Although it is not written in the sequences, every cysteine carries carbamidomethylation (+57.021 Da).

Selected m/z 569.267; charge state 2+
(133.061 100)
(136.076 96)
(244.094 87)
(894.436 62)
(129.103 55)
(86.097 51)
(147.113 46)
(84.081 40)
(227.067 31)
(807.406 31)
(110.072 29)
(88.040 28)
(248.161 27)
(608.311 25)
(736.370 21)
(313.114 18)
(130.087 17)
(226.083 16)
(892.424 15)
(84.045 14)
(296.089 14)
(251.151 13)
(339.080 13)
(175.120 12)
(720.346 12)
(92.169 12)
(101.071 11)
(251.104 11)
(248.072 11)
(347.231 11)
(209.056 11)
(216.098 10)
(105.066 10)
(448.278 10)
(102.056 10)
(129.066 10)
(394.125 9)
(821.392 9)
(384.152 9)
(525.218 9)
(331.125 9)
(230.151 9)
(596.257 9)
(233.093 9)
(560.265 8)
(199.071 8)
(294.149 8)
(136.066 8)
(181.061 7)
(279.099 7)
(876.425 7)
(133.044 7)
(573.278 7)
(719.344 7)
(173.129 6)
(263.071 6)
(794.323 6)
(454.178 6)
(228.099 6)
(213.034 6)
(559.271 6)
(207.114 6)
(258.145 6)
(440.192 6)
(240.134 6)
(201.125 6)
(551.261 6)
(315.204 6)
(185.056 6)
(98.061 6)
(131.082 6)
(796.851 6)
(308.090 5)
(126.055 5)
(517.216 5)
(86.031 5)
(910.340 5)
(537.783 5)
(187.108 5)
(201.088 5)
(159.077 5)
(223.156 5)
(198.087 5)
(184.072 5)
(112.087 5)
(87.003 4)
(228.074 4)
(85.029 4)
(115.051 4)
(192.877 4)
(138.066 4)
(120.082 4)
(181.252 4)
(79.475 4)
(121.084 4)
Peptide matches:
1. DQSAQCTVTK: 0.99
Modified residues: only the fixed ones
Monoisotopic mass: 1136.5132 Da
Explained intensity: 46%
Cleavages seen: 8 of 9
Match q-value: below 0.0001
Source protein: E3 ubiquitin-protein ligase HUWE1 (Huwe1, Q7TMY8)
Taxon: Mus musculus
Neutral mass: 1136.519 Da
Residues whose order the peaks leave open: D1-Q2
Annotation: 84.045 imm Q-NH3, 84.081 imm K-NH3, 88.040 a1, 101.071 imm Q, 129.103 y1-H2O, 130.087 y1-NH3, 133.044 imm C(cam), 147.113 y1, 216.098 a2, 226.083 b2-H2O, 227.067 b2-NH3, 230.151 y2-H2O, 244.094 b2, 248.161 y2, 313.114 b3-H2O, 331.125 b3, 347.231 y3, 384.152 b4-H2O, 448.278 y4, 560.265 prec-H2O^2, 608.311 y5, 719.344 y6-NH3, 736.370 y6, 807.406 y7, 876.425 y8-H2O, 894.436 y8
Looks chimeric with: YDDM[Oxidation]AACM[Oxidation]K, charge 2, m/z 568.71; its peaks: 279.099 b2, 294.149 y2, 394.125 b3, 454.178 y3, 525.218 y4, 596.257 y5

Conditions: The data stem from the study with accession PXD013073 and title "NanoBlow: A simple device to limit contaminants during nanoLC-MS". Sampled organism(s): Mus musculus. Experimental condition: material: brain tryptic digest; dose: 100 ng peptide injected. Protease for the digest: trypsin. Peptides were fragmented with HCD and the spectra were recorded on Q Exactive.